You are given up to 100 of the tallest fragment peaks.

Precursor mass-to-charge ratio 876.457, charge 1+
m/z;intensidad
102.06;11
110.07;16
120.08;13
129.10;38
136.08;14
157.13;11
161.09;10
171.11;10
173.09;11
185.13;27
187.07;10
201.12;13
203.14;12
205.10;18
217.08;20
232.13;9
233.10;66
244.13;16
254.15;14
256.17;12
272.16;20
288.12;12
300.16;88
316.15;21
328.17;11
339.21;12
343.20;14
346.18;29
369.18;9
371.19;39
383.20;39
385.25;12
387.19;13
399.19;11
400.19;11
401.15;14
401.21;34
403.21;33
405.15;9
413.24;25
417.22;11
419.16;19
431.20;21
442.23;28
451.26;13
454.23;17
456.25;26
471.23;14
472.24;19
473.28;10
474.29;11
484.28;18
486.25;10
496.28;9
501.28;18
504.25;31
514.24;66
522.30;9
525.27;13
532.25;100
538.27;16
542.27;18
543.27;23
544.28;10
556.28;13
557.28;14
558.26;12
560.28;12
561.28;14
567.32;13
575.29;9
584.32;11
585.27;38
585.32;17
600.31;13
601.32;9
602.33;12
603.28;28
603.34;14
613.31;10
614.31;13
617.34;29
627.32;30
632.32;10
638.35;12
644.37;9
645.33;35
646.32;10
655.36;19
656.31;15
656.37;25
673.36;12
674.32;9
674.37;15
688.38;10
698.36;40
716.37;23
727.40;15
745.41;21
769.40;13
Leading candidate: TMIGEIAAA [confident, 99%]
Formula: C37H65N9O13S
Calculated mass: 875.4423 Da
Bond coverage: 6 of 8
Source protein: Protein BTG1 (BTG1, P62324)
Residues: 10-18
Taxon: Homo sapiens
Neutral mass: 875.450 Da
Order taken from the database: T1-M2
Identified fragments:
| m/z | ion |
|---|---|
| 102.06 | immonium E |
| 161.09 | y2 |
| 205.10 | a2 |
| 232.13 | y3 |
| 233.10 | b2 |
| 256.17 | IAA internal |
| 300.16 | IGE internal |
| 346.18 | b3 |
| 371.19 | GEIA internal |
| 403.21 | b4 |
| 413.24 | IGEI internal |
| 431.20 | MIGE internal |
| 456.25 | y5-H2O |
| 504.25 | a5 |
| 514.24 | b5-H2O |
| 532.25 | b5 |
| 617.34 | a6 |
| 627.32 | b6-H2O |
| 644.37 | y7 |
| 645.33 | b6 |
| 688.38 | a7 |
| 698.36 | b7-H2O |
| 716.37 | b7 |
| 769.40 | b8-H2O |

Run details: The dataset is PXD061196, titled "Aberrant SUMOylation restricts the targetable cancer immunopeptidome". The sample was obtained from Homo sapiens. The study asks how aberrant SUMOylation shapes the HLA class-I immunopeptidome of lymphoma and other cancer cells. A panel of lymphoma cell lines was profiled by HLA-I ligandomics, and selected lines were treated with the SUMOylation inhibitor subasumstat (TAK-981), IFN-gamma or both. This deposit holds a single HLA class-I ligand run from one untreated panel cell line. Sample conditions: strain: Karpas-1106P; material: cells (cell line); health: primary mediastinal large B-cell lymphoma; extract: HLA class-I bound peptides (W6/32 immunopurification). A protease was not used on the sample before the peptides were measured. Fragmentation: HCD; instrument: Q Exactive.